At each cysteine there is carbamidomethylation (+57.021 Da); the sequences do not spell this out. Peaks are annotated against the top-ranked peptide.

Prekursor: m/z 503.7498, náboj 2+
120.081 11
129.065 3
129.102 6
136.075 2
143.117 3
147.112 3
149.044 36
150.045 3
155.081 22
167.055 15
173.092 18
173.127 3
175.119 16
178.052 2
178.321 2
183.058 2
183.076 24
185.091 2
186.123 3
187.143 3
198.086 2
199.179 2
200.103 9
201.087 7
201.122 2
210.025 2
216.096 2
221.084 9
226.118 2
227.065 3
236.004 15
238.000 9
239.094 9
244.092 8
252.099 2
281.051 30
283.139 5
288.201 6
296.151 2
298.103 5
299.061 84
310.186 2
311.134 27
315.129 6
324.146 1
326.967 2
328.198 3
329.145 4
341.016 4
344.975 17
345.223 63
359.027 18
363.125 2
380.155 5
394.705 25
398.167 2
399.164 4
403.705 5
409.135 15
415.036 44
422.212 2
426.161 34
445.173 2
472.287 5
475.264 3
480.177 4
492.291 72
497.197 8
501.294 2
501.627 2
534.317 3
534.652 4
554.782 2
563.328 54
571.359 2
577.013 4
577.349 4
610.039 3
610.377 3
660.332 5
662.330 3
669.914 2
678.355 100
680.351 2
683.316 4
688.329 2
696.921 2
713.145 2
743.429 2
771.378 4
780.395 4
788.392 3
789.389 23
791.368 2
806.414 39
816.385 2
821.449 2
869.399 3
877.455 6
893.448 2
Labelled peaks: 678.355: y6, 492.291: y4, 345.223: y3, 563.328: y5, 806.414: y7, 426.161: b4-H2O, 311.134: b3-H2O, 394.705: y7-H2O^2+, 183.076: b2-H2O, 789.389: y7-NH3, 173.092: a2, 175.119: y1, 120.081: Imm-F, 200.103: internal AQ, 497.197: b5-H2O, 244.092: internal QD, 201.087: b2, 877.455: y8, 288.201: y2, 315.129: internal AQD, 329.145: b3, 475.264: y4-NH3, 328.198: y3-NH3, 216.096: internal QD-CO
ID: EAQDAFGLR
Posterior probability: 99%
Mods: none; Monoisotopic mass: 1005.4880 Da; Error: -2.9 ppm; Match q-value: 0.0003; Measured neutral mass: 1005.485 Da; Residues the ladder does not order: none

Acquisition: Protein digestion was performed with trypsin. Instrument: LTQ Orbitrap Elite, HCD.